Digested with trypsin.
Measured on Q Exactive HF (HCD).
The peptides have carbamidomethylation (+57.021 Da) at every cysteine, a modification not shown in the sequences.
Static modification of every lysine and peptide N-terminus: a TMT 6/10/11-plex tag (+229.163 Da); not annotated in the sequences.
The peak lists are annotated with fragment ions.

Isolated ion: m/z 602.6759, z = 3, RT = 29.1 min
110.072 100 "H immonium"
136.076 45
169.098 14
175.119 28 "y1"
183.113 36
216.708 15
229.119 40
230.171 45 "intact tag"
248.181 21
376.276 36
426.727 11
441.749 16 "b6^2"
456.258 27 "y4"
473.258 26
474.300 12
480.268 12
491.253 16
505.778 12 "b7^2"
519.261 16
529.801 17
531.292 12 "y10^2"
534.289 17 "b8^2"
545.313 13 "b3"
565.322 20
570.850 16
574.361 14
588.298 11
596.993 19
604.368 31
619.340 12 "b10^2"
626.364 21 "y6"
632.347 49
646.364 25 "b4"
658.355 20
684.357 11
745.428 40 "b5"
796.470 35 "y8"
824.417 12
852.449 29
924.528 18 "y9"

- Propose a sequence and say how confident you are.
  TVDTVHQGLGLPPSR
Est. probability: 99%
Probably mixed in: DSSLPPEPAGFPAHR (3+, m/z 602.99): y4 480.268, b3 519.261, b4 632.347, y6 684.357, y8 852.449